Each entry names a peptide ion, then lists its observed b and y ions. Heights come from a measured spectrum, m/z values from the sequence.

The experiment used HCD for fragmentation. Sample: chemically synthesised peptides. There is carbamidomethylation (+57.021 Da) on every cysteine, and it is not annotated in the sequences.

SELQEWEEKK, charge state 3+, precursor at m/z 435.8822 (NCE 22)
138.108 1 y_2^2
147.113 2 y_1
217.082 24 b_2
275.208 3 y_2
330.166 1 b_3
360.190 3 y_5^2
404.250 1 y_3
424.711 2 y_6^2
458.225 1 b_4
488.740 12 y_7^2
533.293 3 y_4
545.282 100 y_8^2
587.267 1 b_5
609.804 11 y_9^2
719.372 3 y_5
848.415 6 y_6
976.473 1 y_7

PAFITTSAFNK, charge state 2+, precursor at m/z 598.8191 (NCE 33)
147.113 11 y_1
169.097 100 b_2
261.156 23 y_2
316.166 79 b_3
384.698 1 y_7^2
408.224 16 y_3
429.250 10 b_4
479.261 9 y_4
514.774 2 y_9^2
530.297 5 b_5
566.293 15 y_5
631.345 1 b_6
667.341 22 y_6
718.377 1 b_7
768.389 70 y_7
881.473 34 y_8
1028.541 49 y_9
1099.578 23 y_10

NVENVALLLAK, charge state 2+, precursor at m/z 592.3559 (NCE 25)
147.113 82 y_1
218.150 100 y_2
331.234 38 y_3
343.161 4 b_3
444.318 15 y_4
740.394 24 b_7
853.478 41 b_8
966.562 23 b_9
1037.599 19 b_10

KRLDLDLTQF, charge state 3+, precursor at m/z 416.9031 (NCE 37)
166.086 100 y_1
257.161 5 b_4^2
285.203 4 b_2
294.145 1 y_2
313.703 5 b_5^2
371.216 44 b_6^2
427.758 5 b_7^2
478.282 1 b_8^2
513.314 29 b_4
626.398 13 b_5
741.425 70 b_6
854.509 7 b_7
955.557 1 b_8

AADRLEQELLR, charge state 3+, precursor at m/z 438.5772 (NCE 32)
143.081 19 b_2
175.119 39 y_1
201.147 2 y_3^2
207.608 2 b_4^2
258.108 3 b_3
288.203 27 y_2
328.672 2 b_6^2
392.701 1 b_7^2
401.287 38 y_3
414.210 12 b_4
527.294 10 b_5
528.812 36 y_8^2
530.330 38 y_4
586.325 100 y_9^2
621.844 91 y_10^2
656.336 29 b_6
658.388 19 y_5
784.395 8 b_7
787.431 7 y_6
900.515 6 y_7
913.437 5 b_8

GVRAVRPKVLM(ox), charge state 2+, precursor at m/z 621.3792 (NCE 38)
157.097 14 b_2
166.053 100 y_1
279.137 15 y_2
313.198 27 b_3
320.206 11 b_6^2
432.780 31 b_8^2
482.314 18 b_9^2
483.304 11 b_5
538.856 50 b_10^2
639.405 10 b_6
736.458 11 b_7
929.560 7 y_8

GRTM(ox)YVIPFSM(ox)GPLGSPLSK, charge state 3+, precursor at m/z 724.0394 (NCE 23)
147.113 2 y_1
234.145 5 y_2
313.142 1 b_5^2
347.229 1 y_3
362.676 12 b_6^2
399.740 13 y_8^2
419.218 10 b_7^2
428.250 8 y_9^2
444.282 12 y_4
467.744 10 b_8^2
501.768 9 y_10^2
531.314 5 y_5
541.279 3 b_9^2
545.284 14 y_11^2
584.795 5 b_10^2
588.335 14 y_6
625.276 4 b_5
667.345 100 y_13^2
686.823 9 b_12^2
701.419 3 y_7
723.887 38 y_14^2
735.349 1 b_13^2
773.421 3 y_15^2
791.891 5 b_14^2
798.472 21 y_8
820.402 3 b_15^2
837.429 89 b_7
855.493 31 y_9
863.918 2 b_16^2
968.987 1 b_18^2
1002.529 8 y_10
1012.503 2 b_19^2
1081.550 11 b_9
1089.561 11 y_11
1168.582 4 b_10
1236.629 4 y_12
1315.617 3 b_11
1333.682 15 y_13
1372.639 3 b_12

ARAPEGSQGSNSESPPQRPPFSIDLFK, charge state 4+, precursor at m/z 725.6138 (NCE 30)
147.113 12 y_1
228.146 7 b_2
291.653 2 b_6^2
294.181 18 y_2
299.183 11 b_3
335.169 8 b_7^2
399.199 5 b_8^2
407.265 15 y_3
427.709 14 b_9^2
471.225 6 b_10^2
482.270 2 y_12^3
514.621 30 y_13^3
522.292 6 y_4
525.278 24 b_5
528.247 2 b_11^2
571.763 13 b_12^2
582.299 23 b_6
610.345 2 y_10^2
635.376 1 y_5
636.284 5 b_13^2
669.331 33 b_7
674.375 4 y_11^2
679.800 4 b_14^2
722.408 2 y_6
722.901 40 y_12^2
726.682 11 b_21^3
771.427 100 y_13^2
797.390 34 b_8
814.943 72 y_14^2
854.411 20 b_9
879.465 23 y_15^2
922.981 35 y_16^2
941.444 17 b_10
980.002 18 y_17^2
1015.986 4 b_20^2
1023.518 6 y_18^2
1052.029 13 y_19^2
1055.486 11 b_11
1063.582 10 y_9
1142.518 4 b_12
1271.561 2 b_13
1358.593 2 b_14

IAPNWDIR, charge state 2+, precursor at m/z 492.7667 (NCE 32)
175.119 18 y_1
185.128 21 b_2
288.203 69 y_2
400.706 87 y_6^2
403.230 10 y_3
436.225 9 y_7^2
589.309 28 y_4
703.352 40 y_5
800.405 100 y_6

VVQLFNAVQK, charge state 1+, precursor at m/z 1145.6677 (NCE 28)
199.144 3 b_2
275.171 11 y_2
327.203 44 b_3
374.240 12 y_3
440.287 32 b_4
445.277 32 y_4
559.320 44 y_5
587.355 23 b_5
701.398 20 b_6
706.388 32 y_6
772.435 100 b_7
819.472 28 y_7
871.504 43 b_8
947.531 20 y_8
999.562 8 b_9